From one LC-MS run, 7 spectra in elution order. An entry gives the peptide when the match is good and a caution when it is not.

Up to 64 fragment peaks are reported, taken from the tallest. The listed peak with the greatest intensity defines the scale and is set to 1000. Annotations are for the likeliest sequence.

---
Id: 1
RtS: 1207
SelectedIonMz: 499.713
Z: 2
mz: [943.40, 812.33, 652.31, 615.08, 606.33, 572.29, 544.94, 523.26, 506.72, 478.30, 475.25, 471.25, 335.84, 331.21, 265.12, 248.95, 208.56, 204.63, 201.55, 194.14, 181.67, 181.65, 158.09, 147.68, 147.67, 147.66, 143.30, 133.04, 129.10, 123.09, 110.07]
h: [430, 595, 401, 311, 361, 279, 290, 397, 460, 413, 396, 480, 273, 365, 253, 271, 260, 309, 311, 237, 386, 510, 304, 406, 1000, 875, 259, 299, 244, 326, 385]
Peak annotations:
y4+ 523.26
y5+ 652.31
y6+ 812.33
a2+ 158.09
imm C(cam) 133.04
Suggested sequence: NAC[Carbamidomethyl]EQGYR as its M+1 isotope
ID confidence: probable
Formula: C39H60N14O15S
Theoretical neutral mass: 996.4083 Da
Protein match: Mycoketide-CoA synthase (pks12, I6XD69)
Organism: Mycobacterium tuberculosis
Neutral mass: 997.411 Da (M+1 peak)

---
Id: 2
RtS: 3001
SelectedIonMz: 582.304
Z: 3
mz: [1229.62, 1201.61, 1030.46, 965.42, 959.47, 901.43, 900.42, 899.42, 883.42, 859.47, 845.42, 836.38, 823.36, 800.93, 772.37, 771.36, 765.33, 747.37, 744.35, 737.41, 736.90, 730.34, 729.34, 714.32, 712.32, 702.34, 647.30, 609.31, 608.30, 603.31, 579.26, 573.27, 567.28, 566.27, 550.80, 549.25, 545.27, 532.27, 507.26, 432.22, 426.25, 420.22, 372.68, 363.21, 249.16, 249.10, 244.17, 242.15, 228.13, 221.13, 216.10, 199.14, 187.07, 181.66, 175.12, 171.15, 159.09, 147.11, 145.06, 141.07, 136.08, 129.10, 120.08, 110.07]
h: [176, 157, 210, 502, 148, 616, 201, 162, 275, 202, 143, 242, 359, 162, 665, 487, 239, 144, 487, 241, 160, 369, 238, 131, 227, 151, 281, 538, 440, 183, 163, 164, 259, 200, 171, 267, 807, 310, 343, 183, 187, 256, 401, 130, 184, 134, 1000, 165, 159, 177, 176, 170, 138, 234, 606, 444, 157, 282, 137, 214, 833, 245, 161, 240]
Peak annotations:
y1+ 147.11
y2+ 244.17
y14++ 736.90
y15++ 800.93
b2+ 145.06
b8+ 845.42
b10+ 959.47
y1-H2O+ 129.10
imm Y 136.08
Suggested sequence: SGQYRPVGGGNEVTVPK
ID confidence: favoured
Neutral mass: 1743.890 Da

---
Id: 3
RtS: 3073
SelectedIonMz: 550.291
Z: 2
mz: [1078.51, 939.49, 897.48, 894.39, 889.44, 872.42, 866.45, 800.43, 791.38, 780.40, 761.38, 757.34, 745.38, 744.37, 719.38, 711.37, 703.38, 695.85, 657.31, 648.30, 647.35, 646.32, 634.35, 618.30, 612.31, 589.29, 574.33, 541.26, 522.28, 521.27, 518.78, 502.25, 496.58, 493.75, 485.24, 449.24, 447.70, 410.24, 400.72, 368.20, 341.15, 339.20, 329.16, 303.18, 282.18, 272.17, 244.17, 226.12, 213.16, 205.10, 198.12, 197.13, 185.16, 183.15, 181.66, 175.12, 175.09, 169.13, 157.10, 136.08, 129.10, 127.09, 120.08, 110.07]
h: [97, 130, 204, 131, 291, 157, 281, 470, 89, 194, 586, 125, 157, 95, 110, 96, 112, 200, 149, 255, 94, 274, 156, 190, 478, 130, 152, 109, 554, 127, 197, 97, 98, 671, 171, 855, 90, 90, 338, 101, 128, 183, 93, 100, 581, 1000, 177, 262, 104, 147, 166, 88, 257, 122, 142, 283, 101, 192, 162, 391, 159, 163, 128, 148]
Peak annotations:
y1+ 175.12
y2+ 303.18
y5+ 648.30
y6+ 761.38
y7+ 889.44
y8++ 493.75
b3+ 339.20
y7-NH3+ 872.42
y8-NH3++ 485.24
a2+ 183.15
Suggested sequence: LPQLTDEQR
ID confidence: secure
Formula: C46H78N14O17
Theoretical neutral mass: 1098.5669 Da
Protein match: Integration host factor (mihF, P71658)
Organism: Mycobacterium tuberculosis
Neutral mass: 1098.567 Da

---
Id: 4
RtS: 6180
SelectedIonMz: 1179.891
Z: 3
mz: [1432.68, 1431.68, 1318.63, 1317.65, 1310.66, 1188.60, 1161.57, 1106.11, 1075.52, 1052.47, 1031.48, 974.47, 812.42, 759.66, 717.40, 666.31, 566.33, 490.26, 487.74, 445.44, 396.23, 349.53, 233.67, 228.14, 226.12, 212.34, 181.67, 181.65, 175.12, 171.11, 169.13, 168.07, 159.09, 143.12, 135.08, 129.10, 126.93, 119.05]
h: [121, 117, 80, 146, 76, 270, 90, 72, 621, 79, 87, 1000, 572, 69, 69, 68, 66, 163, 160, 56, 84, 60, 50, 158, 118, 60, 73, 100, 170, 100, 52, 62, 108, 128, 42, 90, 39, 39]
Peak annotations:
y1+ 175.12
y4+ 490.26
y6+ 717.40
y8+ 974.47
y8++ 487.74
y9+ 1075.52
y10+ 1188.60
y11+ 1317.65
y12+ 1431.68
b2+ 171.11
b3+ 228.14
a2+ 143.12
internal-PQ 226.12
internal-PQIG 396.23
internal-PQIGVA 566.33
imm W 159.09
y12+ 13C 1432.68
Suggested sequence: AVGMDDEDFAKPQIGVASSWNEITPC[Carbamidomethyl]NLSLDR as its M+2 isotope
ID confidence: probable
Formula: C151H235N41O53S2
Theoretical neutral mass: 3534.6395 Da
Protein match: Dihydroxy-acid dehydratase (ilvD, P9WKJ5)
Organism: Mycobacterium tuberculosis
Neutral mass: 3536.651 Da (M+2 peak)

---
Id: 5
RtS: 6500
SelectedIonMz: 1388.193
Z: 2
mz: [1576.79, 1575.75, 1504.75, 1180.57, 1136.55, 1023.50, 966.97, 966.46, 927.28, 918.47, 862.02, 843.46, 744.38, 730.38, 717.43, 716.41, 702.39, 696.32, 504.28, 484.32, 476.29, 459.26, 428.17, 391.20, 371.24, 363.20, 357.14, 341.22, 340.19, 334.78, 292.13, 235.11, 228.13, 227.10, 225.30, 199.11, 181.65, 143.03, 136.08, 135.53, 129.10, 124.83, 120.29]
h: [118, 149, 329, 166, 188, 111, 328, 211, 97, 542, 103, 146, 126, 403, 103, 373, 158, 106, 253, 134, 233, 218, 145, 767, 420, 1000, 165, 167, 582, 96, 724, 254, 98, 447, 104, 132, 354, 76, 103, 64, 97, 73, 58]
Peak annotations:
y3+ 371.24
y4+ 484.32
y6+ 716.41
y8+ 918.47
y10+ 1180.57
y13+ 1504.75
y18++ 966.46
b2+ 235.11
b3+ 292.13
b4+ 391.20
b5+ 504.28
b7+ 730.38
b8+ 843.46
a4+ 363.20
a5+ 476.29
a7+ 702.39
internal-PE-CO 199.11
internal-PE 227.10
internal-VQ 228.13
internal-IPE 340.19
internal-AGVI 341.22
internal-PSGDA 428.17
imm Y 136.08
Suggested sequence: YAGVIPELPSGDAPVQFDSDMTLPVR as its M+1 isotope
ID confidence: probable
Formula: C124H192N30O40S
Theoretical neutral mass: 2773.3633 Da
Protein match: Phenolphthiocerol/phthiocerol polyketide synthase subunit E (ppsE, P9WQE1)
Organism: Mycobacterium tuberculosis
Neutral mass: 2774.371 Da (M+1 peak)

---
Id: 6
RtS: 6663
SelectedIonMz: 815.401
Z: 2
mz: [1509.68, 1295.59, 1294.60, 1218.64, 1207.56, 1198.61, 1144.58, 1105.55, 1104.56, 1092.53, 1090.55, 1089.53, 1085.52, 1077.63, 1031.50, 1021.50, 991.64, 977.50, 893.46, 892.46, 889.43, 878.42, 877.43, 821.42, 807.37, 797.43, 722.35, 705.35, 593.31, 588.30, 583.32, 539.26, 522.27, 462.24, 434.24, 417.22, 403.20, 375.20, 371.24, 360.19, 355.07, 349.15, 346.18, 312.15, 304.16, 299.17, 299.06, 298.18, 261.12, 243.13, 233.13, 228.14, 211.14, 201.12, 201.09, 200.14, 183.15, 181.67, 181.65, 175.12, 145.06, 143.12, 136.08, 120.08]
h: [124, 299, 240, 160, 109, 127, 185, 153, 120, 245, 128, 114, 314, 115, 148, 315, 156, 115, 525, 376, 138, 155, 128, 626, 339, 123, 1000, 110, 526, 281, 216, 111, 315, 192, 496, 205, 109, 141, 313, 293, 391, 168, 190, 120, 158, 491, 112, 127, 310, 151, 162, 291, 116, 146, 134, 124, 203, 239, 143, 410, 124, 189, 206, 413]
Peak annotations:
y9+ 1085.52
y10+ 1198.61
y2-H2O+ 200.14
y2-NH3+ 201.12
imm F 120.08
imm Y 136.08
Suggested sequence: EMGLLGFEEYLEAK as its M+1 isotope
ID confidence: uncertain
Neutral mass: 1628.787 Da (M+1 peak)

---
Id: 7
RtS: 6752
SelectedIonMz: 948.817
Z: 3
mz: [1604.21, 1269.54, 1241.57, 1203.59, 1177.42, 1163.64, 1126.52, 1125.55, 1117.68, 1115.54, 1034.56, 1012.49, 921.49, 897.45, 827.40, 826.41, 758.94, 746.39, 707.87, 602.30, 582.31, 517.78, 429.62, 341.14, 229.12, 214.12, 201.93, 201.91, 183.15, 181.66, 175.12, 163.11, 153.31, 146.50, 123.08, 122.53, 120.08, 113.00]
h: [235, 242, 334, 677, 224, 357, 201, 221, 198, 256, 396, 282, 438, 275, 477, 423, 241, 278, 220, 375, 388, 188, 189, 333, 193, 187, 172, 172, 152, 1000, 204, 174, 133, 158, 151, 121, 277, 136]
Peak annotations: no assignments
Suggested sequence: no peptide assigned
Neutral mass: 2843.429 Da

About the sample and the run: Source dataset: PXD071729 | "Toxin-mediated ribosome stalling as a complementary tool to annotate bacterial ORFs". The biological source of the sample is Mycobacterium tuberculosis H37Rv. Peptides were generated by digestion with trypsin. The instrument was Orbitrap Eclipse.